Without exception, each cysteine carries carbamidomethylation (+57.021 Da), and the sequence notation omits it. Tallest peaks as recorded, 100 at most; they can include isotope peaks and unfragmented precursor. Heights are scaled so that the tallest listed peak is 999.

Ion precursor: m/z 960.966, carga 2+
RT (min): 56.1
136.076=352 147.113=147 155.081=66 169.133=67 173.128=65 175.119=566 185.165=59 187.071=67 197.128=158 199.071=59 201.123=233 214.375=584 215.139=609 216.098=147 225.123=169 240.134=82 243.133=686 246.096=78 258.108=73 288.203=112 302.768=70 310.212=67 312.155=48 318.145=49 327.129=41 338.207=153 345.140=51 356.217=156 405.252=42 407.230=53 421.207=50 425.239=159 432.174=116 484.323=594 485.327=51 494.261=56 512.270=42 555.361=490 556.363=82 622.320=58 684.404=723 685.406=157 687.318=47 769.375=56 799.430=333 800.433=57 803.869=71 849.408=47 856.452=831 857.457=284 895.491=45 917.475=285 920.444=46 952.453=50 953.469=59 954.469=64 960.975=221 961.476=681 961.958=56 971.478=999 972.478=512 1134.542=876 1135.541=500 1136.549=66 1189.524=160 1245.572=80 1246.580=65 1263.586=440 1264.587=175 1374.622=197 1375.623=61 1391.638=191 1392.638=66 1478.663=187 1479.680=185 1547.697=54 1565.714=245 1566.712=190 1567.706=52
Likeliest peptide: no peptide assigned

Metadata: Experimental condition: organism: Homo sapiens (ancient); material: dental calculus; extract: demineralized, SP3 protein extraction. The digestion used trypsin. The data come from Q Exactive.